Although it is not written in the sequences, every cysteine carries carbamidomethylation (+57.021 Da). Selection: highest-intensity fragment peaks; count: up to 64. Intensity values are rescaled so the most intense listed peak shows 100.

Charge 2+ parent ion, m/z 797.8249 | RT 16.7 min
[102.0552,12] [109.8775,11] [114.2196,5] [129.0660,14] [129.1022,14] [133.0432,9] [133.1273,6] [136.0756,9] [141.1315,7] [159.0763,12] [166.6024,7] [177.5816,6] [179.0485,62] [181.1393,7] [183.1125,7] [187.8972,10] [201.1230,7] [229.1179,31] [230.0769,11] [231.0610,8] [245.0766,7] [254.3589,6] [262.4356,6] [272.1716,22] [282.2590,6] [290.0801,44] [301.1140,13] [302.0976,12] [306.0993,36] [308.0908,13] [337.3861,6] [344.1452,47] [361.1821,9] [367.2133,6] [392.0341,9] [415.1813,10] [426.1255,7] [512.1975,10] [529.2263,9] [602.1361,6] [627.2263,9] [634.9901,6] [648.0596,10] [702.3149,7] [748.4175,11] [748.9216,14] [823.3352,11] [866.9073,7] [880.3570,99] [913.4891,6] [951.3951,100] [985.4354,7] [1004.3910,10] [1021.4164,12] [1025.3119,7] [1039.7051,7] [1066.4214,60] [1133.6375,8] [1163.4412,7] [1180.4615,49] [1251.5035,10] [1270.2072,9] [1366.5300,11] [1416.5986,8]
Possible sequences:
  LDDANDAGGRNSTEC, near certain, 99%
PTMs: only the fixed ones
Molecular formula: C59H95N21O29S
Monoisotopic mass: 1593.6325 Da
Matched intensity: 67%
Measured neutral mass: 1593.635 Da
Residues whose order the peaks leave open: L1-D2, G9-R10, N11-T13
Peak annotations: {"Imm-E": 102.06, "int AG": 129.07, "Imm-C(cam)": 133.04, "y1": 179.05, "a2": 201.12, "b2": 229.12, "int ND": 230.08, "int DD": 231.06, "y2-H2O": 290.08, "int DAN": 301.11, "int DDA": 302.10, "y2": 308.09, "b3": 344.15, "b4": 415.18, "b5-NH3": 512.20, "b5": 529.23, "b6-NH3": 627.23, "y7": 823.34, "y8": 880.36, "y9": 951.40, "b10": 985.44, "y10": 1066.42, "y11-NH3": 1163.44, "y11": 1180.46, "y12": 1251.50, "y13": 1366.53, "b14": 1416.60}

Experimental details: This sample is of Homo sapiens origin. Recorded for this sample: material: T lymphocyte nuclei; extract: TiO2 phosphopeptide enrichment; silac mix: resting vs IL-2 stimulated 5 min. Fragmented by HCD.